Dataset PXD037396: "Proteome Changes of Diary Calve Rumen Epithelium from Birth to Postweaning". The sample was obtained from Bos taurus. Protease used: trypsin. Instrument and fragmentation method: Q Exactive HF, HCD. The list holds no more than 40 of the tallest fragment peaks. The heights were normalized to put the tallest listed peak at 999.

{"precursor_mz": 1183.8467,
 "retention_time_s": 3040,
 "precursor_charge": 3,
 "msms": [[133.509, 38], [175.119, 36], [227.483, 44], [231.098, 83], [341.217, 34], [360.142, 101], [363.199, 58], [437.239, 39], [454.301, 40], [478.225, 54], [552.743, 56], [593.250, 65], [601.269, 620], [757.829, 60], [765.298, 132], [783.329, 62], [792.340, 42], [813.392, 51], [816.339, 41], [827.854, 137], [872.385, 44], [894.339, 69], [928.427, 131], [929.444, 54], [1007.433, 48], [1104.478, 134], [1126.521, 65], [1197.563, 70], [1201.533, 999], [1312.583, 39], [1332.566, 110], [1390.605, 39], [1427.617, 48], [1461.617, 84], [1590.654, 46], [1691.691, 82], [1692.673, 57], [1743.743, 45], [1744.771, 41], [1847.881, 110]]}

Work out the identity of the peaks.
175.12  y1
363.20  y3
478.23  y4
593.25  y5
765.30  y7
894.34  y8
1007.43  y9
1104.48  y10
552.74  y10++
1201.53  y11
601.27  y11++
341.22  b4
454.30  b5
813.39  b8
928.43  b9
1126.52  b11
1197.56  b12
1312.58  b13
1427.62  b14
1743.74  b18
231.10  int(TE)
360.14  int(TEE)
437.24  int(PPLE)

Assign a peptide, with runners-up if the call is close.
* LGLGIDEDDPTADDSSAAVTEEM(ox)PPLEGDDDTSR | confident

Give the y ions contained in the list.
y1, y3, y4, y5, y7, y8, y9, y10 and y11.